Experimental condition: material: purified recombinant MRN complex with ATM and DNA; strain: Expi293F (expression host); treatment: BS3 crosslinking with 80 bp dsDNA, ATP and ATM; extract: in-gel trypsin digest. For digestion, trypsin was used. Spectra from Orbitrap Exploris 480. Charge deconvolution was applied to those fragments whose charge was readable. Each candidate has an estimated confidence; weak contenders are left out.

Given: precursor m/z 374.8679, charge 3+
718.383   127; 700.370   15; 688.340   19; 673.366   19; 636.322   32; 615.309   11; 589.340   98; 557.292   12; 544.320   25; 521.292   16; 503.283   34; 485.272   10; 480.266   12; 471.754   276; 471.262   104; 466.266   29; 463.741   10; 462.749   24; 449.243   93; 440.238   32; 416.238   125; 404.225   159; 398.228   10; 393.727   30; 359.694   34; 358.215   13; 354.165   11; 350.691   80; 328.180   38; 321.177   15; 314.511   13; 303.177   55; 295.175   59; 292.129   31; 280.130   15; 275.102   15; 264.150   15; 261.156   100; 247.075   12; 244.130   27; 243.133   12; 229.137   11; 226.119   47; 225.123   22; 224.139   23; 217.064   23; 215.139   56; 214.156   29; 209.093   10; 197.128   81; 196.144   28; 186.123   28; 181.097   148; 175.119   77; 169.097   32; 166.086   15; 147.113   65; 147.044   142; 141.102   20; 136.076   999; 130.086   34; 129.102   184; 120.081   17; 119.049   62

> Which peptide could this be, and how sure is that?
YQLEK(cam)TQR
Chance of being right: 0.90
Close rivals: none found

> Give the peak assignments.
136.076 -> Y immonium, 175.119 -> y1, 215.139 -> internal-LE-CO, 225.123 -> internal-LE-H2O, 243.133 -> internal-LE, 275.102 -> b2-NH3, 292.129 -> b2, 295.175 -> y4++, 303.177 -> y2, 350.691 -> y5-H2O++, 359.694 -> y5++, 404.225 -> y3, 416.238 -> y6++, 471.262 -> y7-H2O++, 471.754 -> y7-NH3++, 480.266 -> y7++, 589.340 -> y4, 700.370 -> y5-H2O, 718.383 -> y5

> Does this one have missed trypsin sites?
It has none.

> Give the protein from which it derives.
Double-strand break repair protein MRE11 (MRE11, P49959), residues 476 to 483.

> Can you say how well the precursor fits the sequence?
We calculate m/z 374.8683, so the error is -0.9 ppm.

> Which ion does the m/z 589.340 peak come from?
m/z 589.340 represents y4, namely the last 4 residues (KTQR), charge 1+.